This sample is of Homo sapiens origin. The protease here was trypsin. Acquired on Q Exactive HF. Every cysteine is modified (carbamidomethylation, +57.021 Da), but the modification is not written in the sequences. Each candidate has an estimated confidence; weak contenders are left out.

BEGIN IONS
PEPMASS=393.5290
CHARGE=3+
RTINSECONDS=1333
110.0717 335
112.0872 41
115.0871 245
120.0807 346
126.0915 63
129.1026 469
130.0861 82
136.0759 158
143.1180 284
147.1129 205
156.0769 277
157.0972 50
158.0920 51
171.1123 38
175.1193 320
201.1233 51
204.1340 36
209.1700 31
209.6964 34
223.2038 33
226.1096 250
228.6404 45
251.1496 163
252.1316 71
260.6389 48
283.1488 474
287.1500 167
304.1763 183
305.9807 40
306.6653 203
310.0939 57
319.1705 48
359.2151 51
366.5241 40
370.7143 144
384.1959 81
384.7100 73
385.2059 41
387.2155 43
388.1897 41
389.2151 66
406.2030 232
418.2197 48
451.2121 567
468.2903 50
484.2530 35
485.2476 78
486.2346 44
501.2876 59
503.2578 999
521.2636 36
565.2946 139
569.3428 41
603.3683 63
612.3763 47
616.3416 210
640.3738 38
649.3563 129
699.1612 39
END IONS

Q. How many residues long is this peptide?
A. The peptide is 10 residues long.

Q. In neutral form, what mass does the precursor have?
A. Evaluating 3 × (m/z − 1.00728) gives 1177.565 Da.

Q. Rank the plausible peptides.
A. FRM[+15.9949]PQPSSGR (confidence 99%)

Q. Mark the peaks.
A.
503.26 y5
451.21 b3
120.08 immonium F
175.12 y1
226.11 b3^2+
406.20 y4
304.18 b2
287.15 b2-NH3
485.25 y5-H2O
252.13 y5^2+
158.09 y1-NH3
319.17 y3
486.23 y5-NH3
387.22 b3-CH4SO
112.09 immonium R-NH3
388.19 y4-H2O

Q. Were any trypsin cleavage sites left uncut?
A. No cut occurred after R2, so the count is 1.

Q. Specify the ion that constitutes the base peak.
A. The ion y5 gives the peak at m/z 503.2578; it corresponds to the last 5 residues (PSSGR), charge 1+.

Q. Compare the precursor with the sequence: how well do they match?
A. The theoretical value, m/z 393.5294, yields a relative error of -0.9 ppm.